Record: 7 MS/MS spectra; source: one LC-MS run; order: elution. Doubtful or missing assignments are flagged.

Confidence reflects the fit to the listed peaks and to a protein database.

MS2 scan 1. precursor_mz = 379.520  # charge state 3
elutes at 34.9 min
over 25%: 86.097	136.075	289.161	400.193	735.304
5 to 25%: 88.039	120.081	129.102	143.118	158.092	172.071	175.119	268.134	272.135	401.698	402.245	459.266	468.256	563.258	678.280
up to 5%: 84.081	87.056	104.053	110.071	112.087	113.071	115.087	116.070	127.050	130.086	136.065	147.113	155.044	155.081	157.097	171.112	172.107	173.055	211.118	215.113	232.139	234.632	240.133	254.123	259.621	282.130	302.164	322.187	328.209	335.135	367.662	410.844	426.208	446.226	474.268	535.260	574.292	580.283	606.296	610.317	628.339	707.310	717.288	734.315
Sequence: GR(+14.02)GDYDGIGGR
Confidence in the match: 60%
Close rivals: GRGD(+14.02)YDGIGGR (30%)
Fragment annotation for the leading candidate:
- immonium L/I, 86.097
- immonium D, 88.039
- immonium R-NH3, 112.087
- immonium Y, 136.075
- internal GI-CO, 143.118
- y1-NH3, 158.092
- internal GI, 171.112
- internal GD, 173.055
- y1, 175.119
- b2-NH3, 211.118
- y2-NH3, 215.113
- y2, 232.139
- y3-NH3, 272.135
- b5 2+, 282.130
- y3, 289.161
- b4, 400.193
- y4, 402.245
- y5, 459.266
- a5, 535.260
- b5, 563.258
- y6, 574.292
- b6, 678.280
- a7, 707.310
- b7-H2O, 717.288
- b7, 735.304

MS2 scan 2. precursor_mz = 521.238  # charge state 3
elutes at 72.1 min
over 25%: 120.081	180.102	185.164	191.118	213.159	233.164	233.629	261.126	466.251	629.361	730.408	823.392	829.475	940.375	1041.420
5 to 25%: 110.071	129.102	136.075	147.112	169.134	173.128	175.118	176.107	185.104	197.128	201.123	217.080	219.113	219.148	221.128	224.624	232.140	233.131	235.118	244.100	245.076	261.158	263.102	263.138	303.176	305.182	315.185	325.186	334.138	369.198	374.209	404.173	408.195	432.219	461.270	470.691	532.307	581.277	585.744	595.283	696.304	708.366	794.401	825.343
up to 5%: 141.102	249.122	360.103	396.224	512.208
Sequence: IM(+15.99)LFTN(+0.98)EDDPHGR
Confidence in the match: 99%
Fragment annotation:
- immonium H, 110.071
- immonium F, 120.081
- y1, 175.118
- y3 2+, 185.104
- b2-CH4SO, 197.128
- y2, 232.140
- a2, 233.131
- y4 2+, 233.629
- b2, 261.126
- internal N(+0.98)ED, 360.103
- y3, 369.198
- b3, 374.209
- y7-H2O 2+, 404.173
- internal M(+15.99)LF, 408.195
- y4, 466.251
- y8 2+, 470.691
- y9-H2O 2+, 512.208
- y5, 581.277
- y10-H2O 2+, 585.744
- y6, 696.304
- y7, 825.343
- y8, 940.375
- y9, 1041.420

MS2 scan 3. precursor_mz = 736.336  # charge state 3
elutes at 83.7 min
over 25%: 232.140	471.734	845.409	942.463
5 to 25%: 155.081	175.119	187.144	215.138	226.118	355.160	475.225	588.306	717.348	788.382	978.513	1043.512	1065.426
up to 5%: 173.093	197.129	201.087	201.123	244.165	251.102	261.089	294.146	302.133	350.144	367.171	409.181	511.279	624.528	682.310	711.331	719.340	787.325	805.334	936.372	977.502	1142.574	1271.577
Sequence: ITAED(+14.02)C(+57.02)TMEVTPGAEIQDGR
Confidence in the match: 45%
Close rivals: ITAE(+14.02)DC(+57.02)TMEVTPGAEIQDGR (40%)
Fragment annotation for the leading candidate:
- internal PG, 155.081
- internal TA, 173.093
- y1, 175.119
- a2, 187.144
- b2-H2O, 197.129
- internal AE, 201.087
- internal VT, 201.123
- b2, 215.138
- internal PGA, 226.118
- y2, 232.140
- internal ME, 261.089
- internal TAE, 302.133
- internal PGAE, 355.160
- y9 2+, 471.734
- y4, 475.225
- y5, 588.306
- y6, 717.348
- b7-H2O, 787.325
- y7, 788.382
- b7, 805.334
- y8, 845.409
- b8, 936.372
- y9, 942.463
- y10, 1043.512
- b9, 1065.426
- y11, 1142.574

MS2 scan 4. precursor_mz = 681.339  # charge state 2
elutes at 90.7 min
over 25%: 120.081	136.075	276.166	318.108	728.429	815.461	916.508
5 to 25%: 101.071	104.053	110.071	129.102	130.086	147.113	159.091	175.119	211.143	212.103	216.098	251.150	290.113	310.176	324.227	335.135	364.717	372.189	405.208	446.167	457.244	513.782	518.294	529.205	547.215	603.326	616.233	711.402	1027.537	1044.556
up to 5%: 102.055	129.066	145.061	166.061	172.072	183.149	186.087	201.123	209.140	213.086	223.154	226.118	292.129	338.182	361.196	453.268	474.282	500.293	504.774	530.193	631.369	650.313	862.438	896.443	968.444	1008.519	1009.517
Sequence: GD(-18.01)YQTSPLLETR
Confidence in the match: 85%
Close rivals: something else (15%)
Fragment annotation:
- immonium Q, 101.071
- immonium E, 102.055
- immonium Y, 136.075
- y1, 175.119
- internal PL-CO, 183.149
- internal PL, 211.143
- y2, 276.166
- a3, 290.113
- internal YQ, 292.129
- b3, 318.108
- internal PLL, 324.227
- y6 2+, 364.717
- y3, 405.208
- b4, 446.167
- internal PLLE, 453.268
- y9-H2O 2+, 513.782
- y4, 518.294
- b5-H2O, 529.205
- b5-NH3, 530.193
- b5, 547.215
- b6-H2O, 616.233
- y6-NH3, 711.402
- y6, 728.429
- y7, 815.461
- y8, 916.508
- y9-NH3, 1027.537

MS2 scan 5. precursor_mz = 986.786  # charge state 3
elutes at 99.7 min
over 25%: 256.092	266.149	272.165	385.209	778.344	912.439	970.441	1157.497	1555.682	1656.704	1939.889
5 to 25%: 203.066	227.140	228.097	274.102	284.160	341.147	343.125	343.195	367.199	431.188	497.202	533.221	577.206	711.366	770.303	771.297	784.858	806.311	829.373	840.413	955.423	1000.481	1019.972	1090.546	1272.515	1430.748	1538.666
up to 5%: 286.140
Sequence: DSASDTASAIVPSVTPSVDSDDESFSKDK selected as M+1
Confidence in the match: 90%
Fragment annotation:
- b2, 203.066
- b3-H2O, 256.092
- internal VPS-H2O, 266.149
- b3, 274.102
- internal VPS, 284.160
- internal TPS, 286.140
- b4-H2O, 343.125
- internal ASAI, 343.195
- internal PSVT, 385.209
- b6, 577.206
- y6, 711.366
- y14 2+, 778.344
- b9, 806.311
- y7, 840.413
- y8, 955.423
- y18 2+, 970.441
- y19 2+, 1019.972
- y10, 1157.497
- y11, 1272.515
- y14-NH3, 1538.666
- y14, 1555.682
- y15, 1656.704
- y18, 1939.889

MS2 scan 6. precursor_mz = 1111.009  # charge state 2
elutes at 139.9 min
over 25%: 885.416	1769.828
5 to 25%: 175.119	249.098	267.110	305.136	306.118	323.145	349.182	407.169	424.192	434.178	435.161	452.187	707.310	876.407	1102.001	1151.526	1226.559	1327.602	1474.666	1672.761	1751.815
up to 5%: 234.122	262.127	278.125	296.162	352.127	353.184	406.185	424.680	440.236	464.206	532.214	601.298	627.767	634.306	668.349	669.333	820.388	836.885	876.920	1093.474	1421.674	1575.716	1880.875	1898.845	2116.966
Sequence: QGHEPPTFTGW(+15.99)FLGWDSSR
Confidence in the match: 70%
Close rivals: something else (30%)
Fragment annotation:
- y1, 175.119
- internal HE-H2O, 249.098
- internal HE, 267.110
- b3-H2O, 305.136
- b3-NH3, 306.118
- b3, 323.145
- y3, 349.182
- internal GW(+15.99)F, 407.169
- a4, 424.192
- b4-H2O, 434.178
- b4-NH3, 435.161
- b4, 452.187
- y4, 464.206
- b5-NH3, 532.214
- internal PPTFTG, 601.298
- y6, 707.310
- y7, 820.388
- y14 2+, 836.885
- b8-H2O, 876.407
- y15 2+, 885.416
- p-H2O 2+, 1102.001
- y9-H2O, 1151.526
- y10, 1226.559
- y11, 1327.602
- y12, 1474.666
- y13, 1575.716
- y14, 1672.761
- y15-H2O, 1751.815
- y15, 1769.828
- y16-H2O, 1880.875
- y16, 1898.845

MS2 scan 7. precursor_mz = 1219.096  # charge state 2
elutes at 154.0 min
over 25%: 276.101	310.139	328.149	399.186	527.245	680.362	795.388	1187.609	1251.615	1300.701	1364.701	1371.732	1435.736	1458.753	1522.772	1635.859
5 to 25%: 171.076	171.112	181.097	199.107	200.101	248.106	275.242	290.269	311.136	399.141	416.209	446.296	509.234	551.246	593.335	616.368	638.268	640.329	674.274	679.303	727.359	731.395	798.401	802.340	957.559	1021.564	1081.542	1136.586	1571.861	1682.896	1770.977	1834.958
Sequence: C(+71.04)TPTEAQLSAIDDLIDSM(+15.99)SLVK
Confidence in the match: 75%
Close rivals: something else (25%)
Fragment annotation:
- internal TP-CO, 171.112
- internal TP-H2O, 181.097
- internal TP, 199.107
- internal AQ, 200.101
- a2, 248.106
- b2, 276.101
- internal PTE-H2O, 310.139
- internal PTE, 328.149
- internal PTEA, 399.186
- y4, 446.296
- internal PTEAQ, 527.245
- y5, 593.335
- y6-CH4SO, 616.368
- internal PTEAQL, 640.329
- b6, 674.274
- y6, 680.362
- y7-CH4SO, 731.395
- y7, 795.388
- b7, 802.340
- y9-CH4SO, 957.559
- y9, 1021.564
- y20 2+, 1081.542
- y10, 1136.586
- y11-CH4SO, 1187.609
- y11, 1251.615
- y12-CH4SO, 1300.701
- y12, 1364.701
- y13-CH4SO, 1371.732
- y13, 1435.736
- y14, 1522.772
- y15-CH4SO, 1571.861
- y15, 1635.859
- y17, 1834.958

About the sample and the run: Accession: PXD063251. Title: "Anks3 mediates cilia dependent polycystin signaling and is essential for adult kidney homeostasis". Sample from Mus musculus. Sample details: strain: Pkd1 flox/flox; Pax8rtTA; TetOCre; material: primary kidney cell culture; extract: anti-Anks3 immunoprecipitate, 75 kDa gel band. Proteolysis was carried out with trypsin. The spectra were recorded on Q Exactive Plus.